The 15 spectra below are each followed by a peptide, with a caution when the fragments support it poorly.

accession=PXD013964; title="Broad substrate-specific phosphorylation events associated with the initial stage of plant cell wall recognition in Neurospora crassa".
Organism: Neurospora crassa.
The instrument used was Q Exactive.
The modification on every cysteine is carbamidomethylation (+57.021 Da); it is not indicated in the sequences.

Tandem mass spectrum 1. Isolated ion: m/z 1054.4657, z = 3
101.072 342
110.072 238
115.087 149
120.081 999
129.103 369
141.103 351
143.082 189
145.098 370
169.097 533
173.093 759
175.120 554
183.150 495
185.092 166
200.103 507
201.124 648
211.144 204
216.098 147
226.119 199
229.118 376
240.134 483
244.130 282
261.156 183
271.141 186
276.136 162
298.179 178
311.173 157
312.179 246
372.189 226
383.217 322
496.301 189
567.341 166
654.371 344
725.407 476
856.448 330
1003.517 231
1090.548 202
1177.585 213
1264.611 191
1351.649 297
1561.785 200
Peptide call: no peptide assigned

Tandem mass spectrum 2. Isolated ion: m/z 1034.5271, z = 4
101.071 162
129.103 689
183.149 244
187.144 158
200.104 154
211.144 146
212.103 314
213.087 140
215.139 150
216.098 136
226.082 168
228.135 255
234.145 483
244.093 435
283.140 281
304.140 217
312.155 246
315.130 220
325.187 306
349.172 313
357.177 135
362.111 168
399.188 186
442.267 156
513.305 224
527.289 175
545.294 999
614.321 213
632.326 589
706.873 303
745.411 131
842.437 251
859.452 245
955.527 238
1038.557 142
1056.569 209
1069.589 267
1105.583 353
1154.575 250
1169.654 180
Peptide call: no peptide assigned

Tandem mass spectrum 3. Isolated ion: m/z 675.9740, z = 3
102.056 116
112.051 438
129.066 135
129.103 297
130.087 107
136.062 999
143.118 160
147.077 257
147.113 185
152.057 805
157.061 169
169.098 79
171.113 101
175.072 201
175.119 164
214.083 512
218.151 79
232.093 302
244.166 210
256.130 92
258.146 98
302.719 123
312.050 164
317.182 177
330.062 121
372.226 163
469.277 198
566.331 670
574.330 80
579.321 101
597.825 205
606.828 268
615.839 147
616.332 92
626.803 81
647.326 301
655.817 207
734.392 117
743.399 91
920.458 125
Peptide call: not identified

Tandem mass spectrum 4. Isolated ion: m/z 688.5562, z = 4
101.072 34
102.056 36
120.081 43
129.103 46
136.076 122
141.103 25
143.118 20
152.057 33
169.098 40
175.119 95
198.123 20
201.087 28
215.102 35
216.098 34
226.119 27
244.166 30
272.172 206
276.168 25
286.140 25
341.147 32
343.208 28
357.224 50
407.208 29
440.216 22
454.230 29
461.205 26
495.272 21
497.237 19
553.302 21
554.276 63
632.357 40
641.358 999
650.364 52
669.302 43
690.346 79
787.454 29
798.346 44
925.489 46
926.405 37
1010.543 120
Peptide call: no peptide assigned

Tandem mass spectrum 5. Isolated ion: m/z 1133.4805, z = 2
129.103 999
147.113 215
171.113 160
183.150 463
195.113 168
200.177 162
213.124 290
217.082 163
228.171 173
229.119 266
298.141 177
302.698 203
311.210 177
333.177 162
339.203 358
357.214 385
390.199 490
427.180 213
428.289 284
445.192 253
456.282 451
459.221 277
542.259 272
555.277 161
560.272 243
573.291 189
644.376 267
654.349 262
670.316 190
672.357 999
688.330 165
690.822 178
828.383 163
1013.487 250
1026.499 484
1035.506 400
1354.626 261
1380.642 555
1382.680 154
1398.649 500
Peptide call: unknown

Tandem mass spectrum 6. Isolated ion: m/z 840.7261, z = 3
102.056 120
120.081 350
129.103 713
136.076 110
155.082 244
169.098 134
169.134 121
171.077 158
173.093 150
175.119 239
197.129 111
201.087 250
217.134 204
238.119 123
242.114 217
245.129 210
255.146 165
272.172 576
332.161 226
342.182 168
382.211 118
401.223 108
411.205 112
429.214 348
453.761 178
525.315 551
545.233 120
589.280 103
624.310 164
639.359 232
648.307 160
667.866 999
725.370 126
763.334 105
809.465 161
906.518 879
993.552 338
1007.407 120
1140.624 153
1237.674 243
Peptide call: TS[Phospho]AATMSSNPGTPPFSPGLNPGVPR
Est. probability: 40%
Lower-ranked matches: TSAATMSSNPGT[Phospho]PPFSPGLNPGVPR (prob. 15%); TSAATMSS[Phospho]NPGTPPFSPGLNPGVPR (prob. 15%); TSAATMS[Phospho]SNPGTPPFSPGLNPGVPR (prob. 10%)
Annotation, assuming the first: y1 at 175.119 | y2 at 272.172 | y5 at 525.315 | y6 at 639.359 | y8 at 809.465 | y9 at 906.518 | y9^2 at 453.761 | y10 at 993.552 | y11 at 1140.624 | y12 at 1237.674 | y13^2 at 667.866 | y2-NH3 at 255.146 | b2-H3PO4 at 171.077 | b3-H3PO4 at 242.114 | PG internal at 155.082 | VP-CO internal at 169.134 | AT internal at 173.093 | VP internal at 197.129 | PF-CO internal at 217.134 | PF internal at 245.129 | PFS internal at 332.161 | PPF internal at 342.182 | PGLN internal at 382.211 | PPFS internal at 429.214 | F immonium at 120.081

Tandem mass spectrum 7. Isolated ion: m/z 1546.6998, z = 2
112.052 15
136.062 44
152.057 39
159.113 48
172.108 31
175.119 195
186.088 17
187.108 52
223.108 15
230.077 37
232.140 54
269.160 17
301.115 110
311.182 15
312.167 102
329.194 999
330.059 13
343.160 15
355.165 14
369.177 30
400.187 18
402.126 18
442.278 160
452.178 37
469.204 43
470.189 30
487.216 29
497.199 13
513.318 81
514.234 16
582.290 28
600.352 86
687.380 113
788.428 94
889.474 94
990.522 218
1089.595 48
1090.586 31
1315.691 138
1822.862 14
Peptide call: no peptide assigned

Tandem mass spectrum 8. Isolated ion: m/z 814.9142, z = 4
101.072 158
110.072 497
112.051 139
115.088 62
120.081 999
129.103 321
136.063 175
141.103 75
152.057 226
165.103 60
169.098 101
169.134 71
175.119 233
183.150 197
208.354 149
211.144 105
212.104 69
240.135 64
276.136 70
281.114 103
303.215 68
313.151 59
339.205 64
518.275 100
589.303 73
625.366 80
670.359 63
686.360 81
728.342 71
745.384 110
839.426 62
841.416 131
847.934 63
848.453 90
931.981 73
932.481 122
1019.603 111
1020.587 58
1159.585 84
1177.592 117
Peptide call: not identified

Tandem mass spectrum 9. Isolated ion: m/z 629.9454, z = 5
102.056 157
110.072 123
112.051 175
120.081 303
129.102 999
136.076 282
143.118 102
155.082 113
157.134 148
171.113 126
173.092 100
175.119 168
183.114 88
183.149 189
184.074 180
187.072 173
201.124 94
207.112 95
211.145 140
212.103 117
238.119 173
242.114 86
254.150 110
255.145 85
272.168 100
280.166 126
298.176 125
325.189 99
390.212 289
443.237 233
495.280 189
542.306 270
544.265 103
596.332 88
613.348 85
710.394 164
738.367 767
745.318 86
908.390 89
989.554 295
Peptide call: unknown

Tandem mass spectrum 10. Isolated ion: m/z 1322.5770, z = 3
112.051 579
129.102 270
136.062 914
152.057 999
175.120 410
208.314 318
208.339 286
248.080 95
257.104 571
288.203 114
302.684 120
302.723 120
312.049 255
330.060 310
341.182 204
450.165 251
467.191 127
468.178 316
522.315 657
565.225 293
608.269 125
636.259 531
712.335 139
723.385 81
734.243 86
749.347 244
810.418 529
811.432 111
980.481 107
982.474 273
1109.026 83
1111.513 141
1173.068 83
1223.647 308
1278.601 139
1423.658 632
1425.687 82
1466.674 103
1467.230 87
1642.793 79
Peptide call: no reliable match

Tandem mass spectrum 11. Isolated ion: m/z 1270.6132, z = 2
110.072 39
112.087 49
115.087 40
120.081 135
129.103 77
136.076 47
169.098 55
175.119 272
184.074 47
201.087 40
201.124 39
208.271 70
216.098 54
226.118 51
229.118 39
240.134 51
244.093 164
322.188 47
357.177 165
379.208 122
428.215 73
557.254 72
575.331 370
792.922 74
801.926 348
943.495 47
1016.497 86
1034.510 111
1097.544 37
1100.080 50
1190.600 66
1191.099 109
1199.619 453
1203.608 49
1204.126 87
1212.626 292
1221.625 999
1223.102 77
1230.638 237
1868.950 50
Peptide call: unassigned

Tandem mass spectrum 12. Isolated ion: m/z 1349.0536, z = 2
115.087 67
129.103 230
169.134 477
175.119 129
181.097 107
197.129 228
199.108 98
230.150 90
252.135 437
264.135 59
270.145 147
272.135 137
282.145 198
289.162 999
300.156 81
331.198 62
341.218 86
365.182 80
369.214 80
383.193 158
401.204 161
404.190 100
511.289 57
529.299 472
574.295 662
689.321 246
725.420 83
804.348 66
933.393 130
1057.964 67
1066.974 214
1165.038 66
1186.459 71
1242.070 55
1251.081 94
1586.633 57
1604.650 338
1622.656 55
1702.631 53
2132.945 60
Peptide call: no confident match

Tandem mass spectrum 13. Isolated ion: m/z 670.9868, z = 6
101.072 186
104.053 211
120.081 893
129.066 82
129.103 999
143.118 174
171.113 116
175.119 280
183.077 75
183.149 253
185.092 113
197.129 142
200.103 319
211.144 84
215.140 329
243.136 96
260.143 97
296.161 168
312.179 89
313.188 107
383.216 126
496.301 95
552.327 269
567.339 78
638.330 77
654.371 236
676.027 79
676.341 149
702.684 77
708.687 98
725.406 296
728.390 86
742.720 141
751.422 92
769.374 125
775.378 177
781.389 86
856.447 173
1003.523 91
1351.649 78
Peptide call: unknown

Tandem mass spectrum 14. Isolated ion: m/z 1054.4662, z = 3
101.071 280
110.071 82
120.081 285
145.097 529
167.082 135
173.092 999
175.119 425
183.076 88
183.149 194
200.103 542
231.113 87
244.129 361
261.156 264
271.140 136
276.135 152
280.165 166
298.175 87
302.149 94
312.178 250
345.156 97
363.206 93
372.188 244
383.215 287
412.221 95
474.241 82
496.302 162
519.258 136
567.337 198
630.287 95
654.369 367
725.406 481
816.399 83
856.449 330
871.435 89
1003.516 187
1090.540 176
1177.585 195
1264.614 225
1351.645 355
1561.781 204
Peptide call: no peptide assigned

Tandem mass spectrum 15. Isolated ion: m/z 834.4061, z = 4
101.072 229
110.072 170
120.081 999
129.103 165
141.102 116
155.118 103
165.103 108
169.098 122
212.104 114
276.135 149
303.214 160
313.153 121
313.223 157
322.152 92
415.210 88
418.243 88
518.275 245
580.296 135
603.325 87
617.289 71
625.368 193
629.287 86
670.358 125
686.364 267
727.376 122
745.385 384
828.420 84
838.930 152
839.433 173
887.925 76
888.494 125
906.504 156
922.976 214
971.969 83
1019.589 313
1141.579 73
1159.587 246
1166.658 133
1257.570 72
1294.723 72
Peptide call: none found